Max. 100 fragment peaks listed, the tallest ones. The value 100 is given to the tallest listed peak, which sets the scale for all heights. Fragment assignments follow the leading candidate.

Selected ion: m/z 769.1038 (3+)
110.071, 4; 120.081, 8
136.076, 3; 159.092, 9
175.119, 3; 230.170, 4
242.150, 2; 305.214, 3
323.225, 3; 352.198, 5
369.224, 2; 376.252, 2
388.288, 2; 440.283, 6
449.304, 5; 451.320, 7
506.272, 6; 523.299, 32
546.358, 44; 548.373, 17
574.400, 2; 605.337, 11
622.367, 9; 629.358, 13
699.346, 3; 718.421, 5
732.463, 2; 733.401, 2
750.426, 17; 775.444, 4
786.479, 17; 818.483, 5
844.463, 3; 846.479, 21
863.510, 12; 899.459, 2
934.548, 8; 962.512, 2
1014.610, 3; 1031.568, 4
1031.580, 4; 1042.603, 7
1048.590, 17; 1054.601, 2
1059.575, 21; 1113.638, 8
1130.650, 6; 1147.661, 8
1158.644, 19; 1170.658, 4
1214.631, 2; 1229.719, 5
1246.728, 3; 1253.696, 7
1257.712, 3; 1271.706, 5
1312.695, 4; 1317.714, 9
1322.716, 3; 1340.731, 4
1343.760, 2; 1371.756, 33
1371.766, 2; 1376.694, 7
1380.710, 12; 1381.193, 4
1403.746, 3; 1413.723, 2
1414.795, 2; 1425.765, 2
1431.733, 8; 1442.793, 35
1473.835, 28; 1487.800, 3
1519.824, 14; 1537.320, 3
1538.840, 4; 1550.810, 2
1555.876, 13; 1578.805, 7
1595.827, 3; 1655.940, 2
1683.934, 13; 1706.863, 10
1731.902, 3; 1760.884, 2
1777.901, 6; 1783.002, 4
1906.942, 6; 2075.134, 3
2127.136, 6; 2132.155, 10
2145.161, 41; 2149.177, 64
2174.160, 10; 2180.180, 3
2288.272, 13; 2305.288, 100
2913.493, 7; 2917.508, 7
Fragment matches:
y1 175.119
y3 369.224
y5 523.299
y6 622.367
y7 750.426
y8 863.510
y9 934.548
y10 1048.590
y11 1147.661
y12 1246.728
y15 1519.824
y17 1731.902
b2 574.400
b4 786.479
b7 1059.575
b8 1158.644
b9 1257.712
b9(2+) 629.358
b10 1371.756
b11 1442.793
b12 1555.876
b13 1683.934
b14 1783.002
y3-NH3 352.198
y5-NH3 506.272
y6-NH3 605.337
y7-NH3 733.401
y8-NH3 846.479
y10-NH3 1031.568
b11-NH3 1425.765
b12-NH3 1538.840
a7 1031.580
a8 1130.650
a9 1229.719
a10 1343.760
a11 1414.795
a13 1655.940
precursor 2305.288
whole tag 305.214
Ranking:
* [TMTpro]-LRPDGSEVVNAIQVPGPPR (0.99)
Modifications: a TMTpro tag on the N-terminus
Formula: C95[13C]7H170N28[15N]2O30
From protein: E3 ubiquitin-protein ligase MIB2 (Mib2, Q68LP1)
Residues: 890-908
Neutral mass: 2304.290 Da
Stretches of unproven order: L1-R2, P3-D4, G5-E7, P15-G16

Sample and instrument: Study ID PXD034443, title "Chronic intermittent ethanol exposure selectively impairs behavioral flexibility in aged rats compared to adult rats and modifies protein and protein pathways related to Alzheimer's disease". Organism(s): Rattus norvegicus. Sample details: material: hippocampus; time: young adult (8 weeks old at start); tmt mix: ethanol gavage and water gavage rats; fraction: 4. Proteolytic enzyme: trypsin. Acquired on Q Exactive HF.